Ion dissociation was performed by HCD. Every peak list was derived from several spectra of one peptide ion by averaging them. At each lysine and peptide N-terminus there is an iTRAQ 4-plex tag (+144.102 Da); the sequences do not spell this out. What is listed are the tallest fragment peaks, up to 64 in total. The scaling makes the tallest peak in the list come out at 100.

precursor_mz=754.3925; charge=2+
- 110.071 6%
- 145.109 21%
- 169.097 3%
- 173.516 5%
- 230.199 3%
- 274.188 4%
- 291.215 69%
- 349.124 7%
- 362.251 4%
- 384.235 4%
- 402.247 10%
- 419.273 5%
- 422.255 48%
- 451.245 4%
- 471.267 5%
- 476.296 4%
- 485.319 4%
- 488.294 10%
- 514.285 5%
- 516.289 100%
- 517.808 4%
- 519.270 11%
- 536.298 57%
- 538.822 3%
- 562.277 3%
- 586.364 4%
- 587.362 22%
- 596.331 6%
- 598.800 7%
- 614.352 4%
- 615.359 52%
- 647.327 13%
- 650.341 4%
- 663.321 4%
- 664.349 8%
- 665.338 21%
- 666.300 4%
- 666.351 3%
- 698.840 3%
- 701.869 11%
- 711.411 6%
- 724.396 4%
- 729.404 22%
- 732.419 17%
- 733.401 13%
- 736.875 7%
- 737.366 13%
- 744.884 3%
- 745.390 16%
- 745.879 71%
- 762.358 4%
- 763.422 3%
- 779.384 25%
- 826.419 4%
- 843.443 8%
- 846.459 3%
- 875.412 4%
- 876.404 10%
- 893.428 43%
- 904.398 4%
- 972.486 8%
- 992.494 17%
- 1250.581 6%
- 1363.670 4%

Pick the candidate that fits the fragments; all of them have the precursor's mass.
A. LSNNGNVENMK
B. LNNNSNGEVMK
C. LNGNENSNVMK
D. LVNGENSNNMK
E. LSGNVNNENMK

E, that is, LSGNVNNENMK. Matched fragment ions of the b and y series: 7 for A, 4 for B, 3 for C, 7 for D and 14 for E.

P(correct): 0.99
Peak assignments:
y1	291.215
y2	422.255
y3	536.298
y4	665.338
y5	779.384
y6	893.428
y7	992.494
y10	1250.581
b3	402.247
b4	516.289
b5	615.359
b6	729.404
b7	843.443
b8	972.486
y1-NH3	274.188
y3-NH3	519.270
y4-H2O	647.327
y5-NH3	762.358
y6-H2O	875.412
y6-NH3	876.404
b3-H2O	384.235
b7-NH3	826.419
a1	230.199
a4	488.294
a5	587.362
precursor-H2O 2+	745.390
precursor-NH3 2+	745.879
cleaved tag	145.109
y4 iso1	666.351